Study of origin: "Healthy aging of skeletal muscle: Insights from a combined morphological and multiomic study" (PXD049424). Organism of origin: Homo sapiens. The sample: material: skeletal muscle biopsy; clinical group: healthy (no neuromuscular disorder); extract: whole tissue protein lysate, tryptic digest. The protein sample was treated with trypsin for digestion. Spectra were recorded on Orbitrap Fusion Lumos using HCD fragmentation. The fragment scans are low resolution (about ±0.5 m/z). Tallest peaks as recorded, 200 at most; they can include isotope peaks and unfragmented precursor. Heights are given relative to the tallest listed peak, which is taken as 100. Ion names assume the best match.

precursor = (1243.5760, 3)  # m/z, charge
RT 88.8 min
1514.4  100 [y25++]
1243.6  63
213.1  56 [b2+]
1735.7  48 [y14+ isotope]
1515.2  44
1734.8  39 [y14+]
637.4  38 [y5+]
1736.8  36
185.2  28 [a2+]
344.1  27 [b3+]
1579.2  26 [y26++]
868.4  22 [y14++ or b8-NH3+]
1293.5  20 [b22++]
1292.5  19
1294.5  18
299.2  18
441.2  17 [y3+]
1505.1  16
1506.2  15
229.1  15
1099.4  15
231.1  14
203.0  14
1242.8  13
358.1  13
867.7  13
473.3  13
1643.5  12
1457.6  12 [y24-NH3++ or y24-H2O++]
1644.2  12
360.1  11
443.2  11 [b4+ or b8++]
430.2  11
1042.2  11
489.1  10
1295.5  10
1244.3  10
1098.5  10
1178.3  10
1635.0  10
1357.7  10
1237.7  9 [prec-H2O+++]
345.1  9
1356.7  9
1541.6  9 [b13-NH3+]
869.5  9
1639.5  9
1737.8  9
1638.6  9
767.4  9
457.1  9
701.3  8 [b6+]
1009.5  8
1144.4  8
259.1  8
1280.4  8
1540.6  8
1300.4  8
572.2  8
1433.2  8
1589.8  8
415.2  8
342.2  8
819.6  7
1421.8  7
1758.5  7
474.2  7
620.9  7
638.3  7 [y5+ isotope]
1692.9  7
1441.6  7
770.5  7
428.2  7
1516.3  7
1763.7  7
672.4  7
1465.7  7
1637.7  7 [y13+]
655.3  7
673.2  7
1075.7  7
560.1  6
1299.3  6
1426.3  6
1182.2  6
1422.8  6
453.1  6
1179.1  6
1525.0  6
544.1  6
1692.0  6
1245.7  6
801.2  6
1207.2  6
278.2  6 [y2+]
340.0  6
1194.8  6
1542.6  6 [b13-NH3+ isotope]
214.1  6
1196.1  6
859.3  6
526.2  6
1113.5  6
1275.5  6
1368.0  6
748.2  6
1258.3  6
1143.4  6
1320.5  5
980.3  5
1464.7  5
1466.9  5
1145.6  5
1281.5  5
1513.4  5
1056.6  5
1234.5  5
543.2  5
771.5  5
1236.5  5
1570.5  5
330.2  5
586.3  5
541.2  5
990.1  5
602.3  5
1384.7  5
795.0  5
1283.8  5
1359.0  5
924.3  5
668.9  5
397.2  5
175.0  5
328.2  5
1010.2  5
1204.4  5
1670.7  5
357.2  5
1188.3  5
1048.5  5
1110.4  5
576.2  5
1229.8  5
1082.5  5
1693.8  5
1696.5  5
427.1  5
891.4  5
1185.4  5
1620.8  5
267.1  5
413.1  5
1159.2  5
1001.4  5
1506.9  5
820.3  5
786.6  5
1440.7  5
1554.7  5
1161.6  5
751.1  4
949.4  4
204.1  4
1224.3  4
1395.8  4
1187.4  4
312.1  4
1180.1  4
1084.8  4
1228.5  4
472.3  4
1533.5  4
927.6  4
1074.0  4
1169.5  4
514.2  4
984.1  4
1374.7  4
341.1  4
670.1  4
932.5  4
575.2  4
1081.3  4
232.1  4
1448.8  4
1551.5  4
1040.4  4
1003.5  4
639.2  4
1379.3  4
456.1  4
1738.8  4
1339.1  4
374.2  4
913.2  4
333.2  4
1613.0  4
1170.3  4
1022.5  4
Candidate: VLMVEEPSMNLEWLYGCPPPYHTFEEPVYMK (99%)
Elemental formula: C173H250N36O48S4
Calculated mass: 3727.7111 Da
From protein: Cytochrome c oxidase subunit 1 (MT-CO1, P00395)
Precursor neutral mass: 3727.706 Da